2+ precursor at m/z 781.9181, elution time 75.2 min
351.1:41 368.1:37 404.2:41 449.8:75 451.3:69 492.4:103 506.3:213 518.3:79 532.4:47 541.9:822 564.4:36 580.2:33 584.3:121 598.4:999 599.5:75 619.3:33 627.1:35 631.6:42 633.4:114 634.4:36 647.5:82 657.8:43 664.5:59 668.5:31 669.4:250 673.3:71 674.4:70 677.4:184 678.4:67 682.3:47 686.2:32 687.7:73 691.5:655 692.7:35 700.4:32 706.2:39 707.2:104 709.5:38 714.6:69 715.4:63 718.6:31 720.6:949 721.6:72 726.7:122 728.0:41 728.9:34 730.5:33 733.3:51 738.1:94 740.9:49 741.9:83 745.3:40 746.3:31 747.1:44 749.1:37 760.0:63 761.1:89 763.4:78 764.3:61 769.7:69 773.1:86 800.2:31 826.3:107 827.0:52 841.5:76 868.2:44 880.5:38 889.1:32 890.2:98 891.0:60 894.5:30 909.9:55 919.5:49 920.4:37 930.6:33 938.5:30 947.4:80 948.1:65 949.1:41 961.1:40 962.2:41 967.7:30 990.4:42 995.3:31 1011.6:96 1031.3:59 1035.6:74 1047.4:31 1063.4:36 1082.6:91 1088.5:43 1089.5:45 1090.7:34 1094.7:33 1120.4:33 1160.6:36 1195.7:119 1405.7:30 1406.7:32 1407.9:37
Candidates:
1) [+304.2071]-NLHGDGIALWY (90%)
2) [+304.2071]-NLHGDGLAIWY (5%)
Leucine and isoleucine cannot be told apart here.
Mods: a TMTpro tag on the N-terminus
Formula: C67[13C]7H108N16[15N]2O19
Calculated monoisotopic mass: 1561.8214 Da
Error: +0.2 ppm
Share of listed intensity explained: 39%
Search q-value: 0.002
Neutral mass: 1561.822 Da
Ions assigned under the best match:
y2+: 368.1
y8+: 894.5
b2+: 532.4
b3+: 669.4
b5+: 841.5
b7+: 1011.6
b7++: 506.3
b8+: 1082.6
b8++: 541.9
b9+: 1195.7
b9++: 598.4
b10++: 691.5
b4-NH3+: 709.5
b6-H2O+: 880.5
p-H2O++: 773.1

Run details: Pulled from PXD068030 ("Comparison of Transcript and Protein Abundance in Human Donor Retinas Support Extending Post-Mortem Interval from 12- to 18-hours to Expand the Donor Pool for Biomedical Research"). Origin (species): Homo sapiens. Conditions of this sample: material: retina (macular punch inferior to fovea); mixed in multiplex: post-mortem interval 12 h and 18 h, 7 donors; fraction: high pH fraction 26% acetonitrile. Cleaved with trypsin. Fragment spectra were generated by CID and measured on Orbitrap Eclipse. Fragments were measured at unit resolution, so match them within 0.5 m/z.